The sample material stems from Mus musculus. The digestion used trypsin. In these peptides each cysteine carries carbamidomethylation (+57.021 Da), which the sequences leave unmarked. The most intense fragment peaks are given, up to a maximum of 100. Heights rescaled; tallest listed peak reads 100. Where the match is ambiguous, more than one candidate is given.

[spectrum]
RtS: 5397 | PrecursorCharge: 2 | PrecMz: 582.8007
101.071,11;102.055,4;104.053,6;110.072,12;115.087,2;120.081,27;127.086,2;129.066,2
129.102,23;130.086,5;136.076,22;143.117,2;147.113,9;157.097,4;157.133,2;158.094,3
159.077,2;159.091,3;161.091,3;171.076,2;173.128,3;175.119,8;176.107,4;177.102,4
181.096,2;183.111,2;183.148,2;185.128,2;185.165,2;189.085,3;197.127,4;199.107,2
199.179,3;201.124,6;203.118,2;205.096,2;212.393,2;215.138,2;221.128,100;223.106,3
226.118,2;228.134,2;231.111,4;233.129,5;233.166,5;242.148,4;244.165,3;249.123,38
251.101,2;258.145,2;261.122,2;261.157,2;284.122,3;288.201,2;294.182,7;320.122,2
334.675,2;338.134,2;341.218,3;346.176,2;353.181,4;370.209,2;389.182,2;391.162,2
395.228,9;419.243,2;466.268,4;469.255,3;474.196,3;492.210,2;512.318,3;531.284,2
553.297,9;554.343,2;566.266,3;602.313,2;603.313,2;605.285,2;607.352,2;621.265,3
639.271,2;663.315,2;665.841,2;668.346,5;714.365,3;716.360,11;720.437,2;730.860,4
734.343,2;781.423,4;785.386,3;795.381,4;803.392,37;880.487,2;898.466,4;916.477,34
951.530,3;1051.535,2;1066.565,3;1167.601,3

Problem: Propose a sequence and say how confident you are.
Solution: {"TFISYSATFK": 0.99}

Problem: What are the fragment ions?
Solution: 147.11 is y1+; 294.18 is y2+; 395.23 is y3+; 466.27 is y4+; 553.30 is y5+; 716.36 is y6+; 803.39 is y7+; 916.48 is y8+; 249.12 is b2+; 129.10 is y1-H2O+; 130.09 is y1-NH3+; 785.39 is y7-H2O+; 898.47 is y8-H2O+; 231.11 is b2-H2O+; 221.13 is a2+; 159.08 is int(SA); 173.13 is int(IS-CO); 183.11 is int(IS-H2O); 201.12 is int(IS); 223.11 is int(SY-CO); 233.17 is int(FI-CO); 251.10 is int(SY); 261.16 is int(FI); 320.12 is int(SYS-H2O); 338.13 is int(SYS); 120.08 is immonium F; 136.08 is immonium Y

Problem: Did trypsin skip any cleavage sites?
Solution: Zero missed sites.

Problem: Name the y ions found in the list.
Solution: y1, y2, y3, y4, y5, y6, y7 and y8.

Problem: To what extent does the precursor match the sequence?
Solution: The error is +0.5 ppm relative to the theoretical m/z of 582.8004.